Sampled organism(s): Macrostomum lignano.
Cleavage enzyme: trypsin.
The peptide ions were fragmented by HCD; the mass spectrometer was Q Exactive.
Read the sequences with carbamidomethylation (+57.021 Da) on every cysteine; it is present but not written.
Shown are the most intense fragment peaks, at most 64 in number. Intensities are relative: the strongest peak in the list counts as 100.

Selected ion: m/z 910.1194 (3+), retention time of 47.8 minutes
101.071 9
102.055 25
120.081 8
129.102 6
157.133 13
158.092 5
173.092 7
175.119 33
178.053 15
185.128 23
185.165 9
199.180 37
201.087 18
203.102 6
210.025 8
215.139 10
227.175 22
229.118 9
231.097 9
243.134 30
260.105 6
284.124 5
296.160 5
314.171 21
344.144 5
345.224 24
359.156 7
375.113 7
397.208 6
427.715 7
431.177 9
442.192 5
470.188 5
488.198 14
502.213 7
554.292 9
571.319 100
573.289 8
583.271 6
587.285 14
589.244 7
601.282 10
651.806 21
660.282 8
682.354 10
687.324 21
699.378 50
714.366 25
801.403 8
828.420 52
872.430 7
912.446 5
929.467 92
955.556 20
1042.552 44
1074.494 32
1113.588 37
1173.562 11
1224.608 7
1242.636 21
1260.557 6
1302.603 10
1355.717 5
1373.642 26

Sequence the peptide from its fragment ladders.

The 3+ precursor at m/z 910.1194 corresponds to a neutral mass of 2727.336 Da.

y series, C-terminal residue first, counted from water plus a proton (19.018):
y1 175.119: +156.101 = R
y3 345.224: +170.105 = a gap, perhaps A + V, or G + L/I
y5 571.319: +226.095 = a gap, perhaps E + P
y6 699.378: +128.059 = Q
y7 828.420: +129.042 = E
y8 929.467: +101.047 = T
y9 1042.552: +113.085 = L/I
y10 1113.588: +71.036 = A
y11 1242.636: +129.048 = E
y12 1355.717: +113.081 = L/I
Interval from the last y ion to the full peptide (MH+): 1372.63 = a gap, not read here

From the N-terminus, the b series, with one proton (1.007) as its origin:
b2 227.175: +226.168 = a gap consistent with L/I + L/I
b(n) 601.282: +374.107 = a gap, not read here
b(n) 714.366: +113.084 = L/I
b(n) 801.403: +87.037 = S
b(n) 872.430: +71.027 = A
b(n) 1074.494: +202.064 = a gap, perhaps A + M, or D + S
b(n) 1173.562: +99.068 = V
b(n) 1302.603: +129.041 = E
b(n) 1373.642: +71.039 = A

That gives <gap 226.168><gap 374.107>LSA<gap 202.064>VEALEALTEQ<gap 226.095><gap 170.105>R; these steps do not settle the rest. Mass does not tell L from I, so L stands for either.

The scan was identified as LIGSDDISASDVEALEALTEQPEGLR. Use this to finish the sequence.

The gap of 226.168 is LI, calculated 226.168.
The gap of 374.107 is GSDD, calculated 374.107.
The gap of 202.064 is SD, calculated 202.059.
The gap of 226.095 is PE, calculated 226.095.
The gap of 170.105 is GL, calculated 170.106.
The peptide's calculated mass is 2727.345 Da.

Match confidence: near certain, 99%
Annotated peaks: 101.071 = immonium Q, 102.055 = immonium E, 157.133 = int. AL-CO, 158.092 = y1-NH3+, 173.092 = int. EA-CO, 175.119 = y1+, 185.128 = int. AL, 199.180 = a2+, 201.087 = int. EA, 203.102 = int. TE-CO, 215.139 = int. LT, 227.175 = b2+, 229.118 = int. DI, 231.097 = int. TE, 243.134 = int. LE, 284.124 = int. PEG, 296.160 = int. EAL-H2O, 314.171 = int. EAL, 344.144 = int. DDI, 345.224 = y3+, 359.156 = int. TEQ, 375.113 = int. GSDD, 397.208 = int. PEGL, 431.177 = int. SDDI, 554.292 = y5-NH3+, 571.319 = y5+, 573.289 = a6+, 583.271 = b6-H2O+, 601.282 = b6+, 682.354 = y6-NH3+, 699.378 = y6+, 714.366 = b7+, 801.403 = b8+, 828.420 = y7+, 872.430 = b9+, 912.446 = y8-NH3+, 929.467 = y8+, 1042.552 = y9+, 1074.494 = b11+, 1113.588 = y10+, 1173.562 = b12+, 1242.636 = y11+, 1302.603 = b13+, 1355.717 = y12+, 1373.642 = b14+